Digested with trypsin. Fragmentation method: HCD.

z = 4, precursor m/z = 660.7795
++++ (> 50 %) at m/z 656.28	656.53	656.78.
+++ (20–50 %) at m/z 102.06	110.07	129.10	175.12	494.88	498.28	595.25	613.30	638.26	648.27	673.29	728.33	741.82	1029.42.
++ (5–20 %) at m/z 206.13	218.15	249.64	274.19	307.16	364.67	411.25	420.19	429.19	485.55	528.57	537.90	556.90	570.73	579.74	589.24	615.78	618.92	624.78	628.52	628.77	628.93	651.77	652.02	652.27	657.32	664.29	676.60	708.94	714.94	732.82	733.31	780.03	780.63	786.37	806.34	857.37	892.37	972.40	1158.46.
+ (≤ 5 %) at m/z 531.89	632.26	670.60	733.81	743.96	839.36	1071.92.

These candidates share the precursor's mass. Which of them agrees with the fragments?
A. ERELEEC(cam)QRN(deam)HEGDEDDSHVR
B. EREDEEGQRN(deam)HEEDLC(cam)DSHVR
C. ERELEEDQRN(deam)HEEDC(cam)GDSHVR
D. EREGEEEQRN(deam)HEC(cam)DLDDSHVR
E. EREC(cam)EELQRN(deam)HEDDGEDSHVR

Option A: ERELEEC(cam)QRN(deam)HEGDEDDSHVR.

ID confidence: highly likely
Competing matches: ERELEEC(cam)Q(deam)RNHEGDEDDSHVR - less likely
What each peak is under the best match: a1 (102.06); Imm-H (110.07); y1 (175.12); y3(2+) (206.13); y4(2+) (249.64); y2 (274.19); y5(2+) (307.16); y6(2+) (364.67); y3 (411.25); y7-H2O(2+) (420.19); y7(2+) (429.19); b11(3+) (494.88); y4 (498.28); b12(3+) (537.90); b13(3+) (556.90); y10-H2O(2+) (570.73); y10(2+) (579.74); b14(3+) (595.25); y5 (613.30); b9(2+) (615.78); y15(3+) (618.92); y20(4+) (628.52); y20(4+)+i (628.77); b15(3+) (638.26); y11(2+) (648.27); prec-H2O(4+) (656.28); prec-NH3(4+) (656.53); prec-NH3(4+)+i (656.78); b5 (657.32); b10-H2O(2+) (664.29); b10(2+) (673.29); b16(3+) (676.60); b17(3+) (714.94); y6 (728.33); b11-H2O(2+) (732.82); b11-NH3(2+) (733.31); b11(2+) (741.82); b18(3+) (743.96); b6 (786.37); b12(2+) (806.34); y7-H2O (839.36); y7 (857.37); b14(2+) (892.37); y8 (972.40); y9 (1029.42); b17(2+) (1071.92); y10 (1158.46)